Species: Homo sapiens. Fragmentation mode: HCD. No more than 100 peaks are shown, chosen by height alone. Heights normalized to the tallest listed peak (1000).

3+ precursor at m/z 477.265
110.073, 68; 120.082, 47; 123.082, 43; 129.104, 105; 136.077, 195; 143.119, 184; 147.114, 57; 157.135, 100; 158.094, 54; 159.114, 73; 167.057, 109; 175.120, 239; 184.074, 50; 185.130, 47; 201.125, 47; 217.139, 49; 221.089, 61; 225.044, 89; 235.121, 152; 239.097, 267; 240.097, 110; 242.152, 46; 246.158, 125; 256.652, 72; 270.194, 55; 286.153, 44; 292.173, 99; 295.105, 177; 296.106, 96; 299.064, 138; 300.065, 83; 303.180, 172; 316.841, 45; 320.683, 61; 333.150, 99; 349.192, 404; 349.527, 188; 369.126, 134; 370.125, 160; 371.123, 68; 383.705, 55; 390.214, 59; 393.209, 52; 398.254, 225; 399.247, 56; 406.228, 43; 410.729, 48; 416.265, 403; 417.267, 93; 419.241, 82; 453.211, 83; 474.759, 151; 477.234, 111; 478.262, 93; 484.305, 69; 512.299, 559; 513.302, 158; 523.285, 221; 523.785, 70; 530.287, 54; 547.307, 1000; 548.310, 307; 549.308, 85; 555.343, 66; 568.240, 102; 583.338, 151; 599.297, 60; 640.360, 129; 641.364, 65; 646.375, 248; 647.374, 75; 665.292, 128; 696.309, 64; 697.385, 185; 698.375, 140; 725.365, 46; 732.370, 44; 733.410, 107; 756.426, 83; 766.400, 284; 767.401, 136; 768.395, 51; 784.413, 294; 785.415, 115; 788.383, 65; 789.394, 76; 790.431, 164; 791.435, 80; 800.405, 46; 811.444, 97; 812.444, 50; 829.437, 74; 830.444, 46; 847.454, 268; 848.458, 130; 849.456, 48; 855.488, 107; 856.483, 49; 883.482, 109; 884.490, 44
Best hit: RIQNAGGSVMIQR - 99%
Formula: C58H104N22O18S
Calculated monoisotopic mass: 1428.7620 Da
Labelled peaks: y4 (547.307) | b4 (512.299) | b7^2 (349.192) | y3 (416.265) | y4 isotope (548.310) | b8 (784.413) | b8-H2O (766.400) | y8 (847.454) | y5 (646.375) | y1 (175.120) | b3 (398.254) | b7 (697.385) | y2 (303.180) | y7 (790.431) | b4 isotope (513.302) | b5 (583.338) | b8-H2O isotope (767.401) | y8 isotope (848.458) | b6 (640.360) | b8 isotope (785.415) | b9 (883.482) | a9 (855.488) | y6 (733.410) | b5^2 (292.173) | y3 isotope (417.267) | y4 2nd isotope (549.308) | y7 isotope (791.435) | y5 isotope (647.374) | y8-H2O (829.437) | b4^2 (256.652) | a4 (484.305) | a5 (555.343) | b6 isotope (641.364) | b6^2 (320.683) | b8-H2O^2 (383.705) | b2 (270.194) | y1-NH3 (158.094) | y8 2nd isotope (849.456) | y8-H2O isotope (830.444) | int IQ (242.152) | b9 isotope (884.490) | y2-NH3 (286.153)